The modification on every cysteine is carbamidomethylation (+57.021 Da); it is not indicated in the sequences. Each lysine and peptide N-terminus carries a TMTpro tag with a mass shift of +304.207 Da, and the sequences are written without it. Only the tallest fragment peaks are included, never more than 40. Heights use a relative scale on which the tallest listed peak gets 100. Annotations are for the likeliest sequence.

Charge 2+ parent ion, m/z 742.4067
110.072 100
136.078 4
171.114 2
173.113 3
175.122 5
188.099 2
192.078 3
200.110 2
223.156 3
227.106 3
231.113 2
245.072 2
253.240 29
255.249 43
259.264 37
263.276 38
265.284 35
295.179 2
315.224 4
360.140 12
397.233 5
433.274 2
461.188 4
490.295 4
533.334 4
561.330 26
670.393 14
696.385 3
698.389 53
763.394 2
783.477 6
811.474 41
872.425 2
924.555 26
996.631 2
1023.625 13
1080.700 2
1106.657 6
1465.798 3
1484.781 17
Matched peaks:
110.072,immonium H
360.140,y3+
397.233,b5-H2O++
433.274,b1+
461.188,y4+
490.295,b2+
533.334,a3+
561.330,b3+
670.393,a4+
698.389,b4+
783.477,a5+
811.474,b5+
924.555,b6+
1023.625,b7+
1106.657,b8-H2O+
Suggested sequence: QGAHIIVTPED (0.99)
Calculated monoisotopic mass: 1482.8003 Da; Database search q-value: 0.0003; Neutral mass: 1482.799 Da; Peptide ends: one end was not made by the enzyme

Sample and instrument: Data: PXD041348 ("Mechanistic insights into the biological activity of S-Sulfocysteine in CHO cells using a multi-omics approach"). The origin of the sample is Cricetulus griseus. Sample details: run type: fraction series; strain: CHO-K1 GS; material: cells; extract: tryptic peptides, high pH reversed-phase fraction; fraction: fraction 1. The peptides come from proteins digested with trypsin. Instrument of acquisition: timsTOF Pro.